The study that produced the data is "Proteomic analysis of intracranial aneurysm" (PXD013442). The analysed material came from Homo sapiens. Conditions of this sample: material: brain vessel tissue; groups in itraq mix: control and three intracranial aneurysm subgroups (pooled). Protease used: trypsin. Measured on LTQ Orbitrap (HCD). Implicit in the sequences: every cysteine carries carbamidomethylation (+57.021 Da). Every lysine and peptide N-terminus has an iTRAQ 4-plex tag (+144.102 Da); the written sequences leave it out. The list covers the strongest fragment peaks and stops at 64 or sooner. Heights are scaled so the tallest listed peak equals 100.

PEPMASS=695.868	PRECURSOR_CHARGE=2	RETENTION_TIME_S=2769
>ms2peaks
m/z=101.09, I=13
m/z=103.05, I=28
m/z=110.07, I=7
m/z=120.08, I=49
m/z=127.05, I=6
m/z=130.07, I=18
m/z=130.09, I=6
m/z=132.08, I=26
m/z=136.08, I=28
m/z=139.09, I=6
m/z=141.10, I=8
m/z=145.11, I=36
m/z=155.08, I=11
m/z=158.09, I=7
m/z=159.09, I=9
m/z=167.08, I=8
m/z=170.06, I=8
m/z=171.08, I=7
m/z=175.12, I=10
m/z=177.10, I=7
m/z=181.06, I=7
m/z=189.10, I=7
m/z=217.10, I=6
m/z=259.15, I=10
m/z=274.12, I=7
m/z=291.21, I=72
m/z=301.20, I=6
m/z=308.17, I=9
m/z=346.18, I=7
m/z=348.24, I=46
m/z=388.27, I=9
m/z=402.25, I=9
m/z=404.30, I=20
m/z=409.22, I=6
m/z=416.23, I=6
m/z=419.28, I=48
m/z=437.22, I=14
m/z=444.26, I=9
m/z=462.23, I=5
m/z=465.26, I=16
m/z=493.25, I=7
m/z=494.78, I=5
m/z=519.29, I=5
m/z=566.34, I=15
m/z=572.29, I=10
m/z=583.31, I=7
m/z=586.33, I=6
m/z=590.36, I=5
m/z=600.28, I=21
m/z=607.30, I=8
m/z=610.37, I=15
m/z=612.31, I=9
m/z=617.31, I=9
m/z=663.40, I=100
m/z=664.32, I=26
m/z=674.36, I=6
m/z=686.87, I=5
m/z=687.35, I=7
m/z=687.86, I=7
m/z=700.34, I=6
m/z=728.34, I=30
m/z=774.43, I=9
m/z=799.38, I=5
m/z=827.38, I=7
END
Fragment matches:
- y1 +K, 291.21
- y2 +G, 348.24
- y3 +A, 419.28
- y4 +F, 566.34
- y5 +P, 663.40
- b1 +Y, 308.17
- b2 +E, 437.22
- b3 +Y, 600.28
- b4 +Q, 728.34
- y3-NH3, 402.25
- y6-NH3, 774.43
- a2, 409.22
- a3, 572.29
- a4, 700.34
- p-H2O++, 686.87
- p-NH3++, 687.35
- F immonium, 120.08
- Y immonium, 136.08
- intact tag, 145.11
- p-NH3++ isotope, 687.86
Proposed peptide: YEYQPFAGK, probability 0.99
Molecular formula: C61[13C]6H95N13[15N]2O17 | Calculated monoisotopic mass: 1389.7172 Da | Bond coverage: 8 of 8 | Neutral mass: 1389.721 Da